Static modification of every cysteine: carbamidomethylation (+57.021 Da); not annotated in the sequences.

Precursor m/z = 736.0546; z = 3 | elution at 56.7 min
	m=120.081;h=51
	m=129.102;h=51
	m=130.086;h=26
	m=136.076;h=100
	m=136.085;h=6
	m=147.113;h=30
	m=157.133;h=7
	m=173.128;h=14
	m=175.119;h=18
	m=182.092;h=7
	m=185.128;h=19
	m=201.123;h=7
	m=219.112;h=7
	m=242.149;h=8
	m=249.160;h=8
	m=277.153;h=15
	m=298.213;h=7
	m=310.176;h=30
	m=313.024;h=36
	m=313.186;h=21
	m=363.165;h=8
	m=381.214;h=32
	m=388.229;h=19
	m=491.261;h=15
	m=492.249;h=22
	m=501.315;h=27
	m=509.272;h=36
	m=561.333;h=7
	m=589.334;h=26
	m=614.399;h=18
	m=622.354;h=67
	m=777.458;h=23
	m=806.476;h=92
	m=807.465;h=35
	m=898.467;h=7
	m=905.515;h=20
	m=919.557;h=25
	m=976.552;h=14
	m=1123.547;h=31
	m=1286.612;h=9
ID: KLEFAFANSDYLALLQAYK at M+1
Certainty: very likely, 90%
Calculated mass: 2204.1518 Da
Share of listed intensity explained: 74%
Bonds covered: 9 of 18
Neutral mass: 2205.142 Da (M+1 peak)
Residues whose order the peaks leave open: K1-A5, F6-D10, A13-L14
Matched peaks:
	m=120.081;h=51 [imm. F]
	m=129.102;h=51 [y1-H2O]
	m=130.086;h=26 [y1-NH3]
	m=136.076;h=100 [imm. Y]
	m=136.085;h=6 [unknown]
	m=147.113;h=30 [y1]
	m=157.133;h=7 [internal LA-CO]
	m=173.128;h=14 [unknown]
	m=175.119;h=18 [unknown]
	m=182.092;h=7 [unknown]
	m=185.128;h=19 [internal LA]
	m=201.123;h=7 [unknown]
	m=219.112;h=7 [internal FA]
	m=242.149;h=8 [internal LQ]
	m=249.160;h=8 [internal YL-CO]
	m=277.153;h=15 [internal YL]
	m=298.213;h=7 [internal LAL]
	m=310.176;h=30 [y2]
	m=313.024;h=36 [unknown]
	m=313.186;h=21 [internal LQA]
	m=363.165;h=8 [internal QAY]
	m=381.214;h=32 [y3]
	m=388.229;h=19 [unknown]
	m=491.261;h=15 [y4-H2O]
	m=492.249;h=22 [y4-NH3]
	m=501.315;h=27 [unknown]
	m=509.272;h=36 [y4]
	m=561.333;h=7 [unknown]
	m=589.334;h=26 [b5]
	m=614.399;h=18 [unknown]
	m=622.354;h=67 [y5]
	m=777.458;h=23 [unknown]
	m=806.476;h=92 [y7]
	m=807.465;h=35 [unknown]
	m=898.467;h=7 [unknown]
	m=905.515;h=20 [unknown]
	m=919.557;h=25 [y8]
	m=976.552;h=14 [unknown]
	m=1123.547;h=31 [b10]
	m=1286.612;h=9 [b11]

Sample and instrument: The sample is from Homo sapiens. Digested with trypsin. Fragmentation technique: HCD.